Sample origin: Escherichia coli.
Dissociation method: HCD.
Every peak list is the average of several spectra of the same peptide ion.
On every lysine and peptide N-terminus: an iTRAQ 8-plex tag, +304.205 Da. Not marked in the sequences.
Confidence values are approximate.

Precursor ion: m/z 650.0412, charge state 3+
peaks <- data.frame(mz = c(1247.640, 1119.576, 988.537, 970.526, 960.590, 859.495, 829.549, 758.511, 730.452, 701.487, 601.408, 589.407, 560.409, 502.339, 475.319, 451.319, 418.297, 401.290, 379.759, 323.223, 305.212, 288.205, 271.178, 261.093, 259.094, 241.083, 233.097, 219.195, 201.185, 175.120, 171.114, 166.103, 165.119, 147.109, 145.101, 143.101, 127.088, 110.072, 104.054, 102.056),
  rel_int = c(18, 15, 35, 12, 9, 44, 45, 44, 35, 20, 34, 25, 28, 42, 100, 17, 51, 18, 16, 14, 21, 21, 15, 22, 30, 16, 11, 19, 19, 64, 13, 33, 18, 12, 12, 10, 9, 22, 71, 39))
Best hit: IGIIGAMEEEVTLLR
Est. probability: 0.99
Calculated monoisotopic mass: 1947.1018 Da
Bonds covered: 13 of 14
Protein match: 5'-methylthioadenosine/S-adenosylhomocysteine nucleosidase (mtnN, P0AF12)
Order not fixed by the main ion series: none
Fragment ions:
* 175.120 = y1
* 288.205 = y2
* 401.290 = y3
* 502.339 = y4
* 601.408 = y5
* 730.452 = y6
* 859.495 = y7
* 988.537 = y8
* 1119.576 = y9
* 1247.640 = y11
* 418.297 = b1
* 475.319 = b2
* 701.487 = b4
* 758.511 = b5
* 829.549 = b6
* 960.590 = b7
* 271.178 = y2-17
* 970.526 = y8-18
* 560.409 = a3
* 171.114 = int GI
* 233.097 = int ME-28
* 241.083 = int EE-18
* 259.094 = int EE
* 261.093 = int ME
* 102.056 = immonium E
* 104.054 = immonium M
* 305.212 = cleaved tag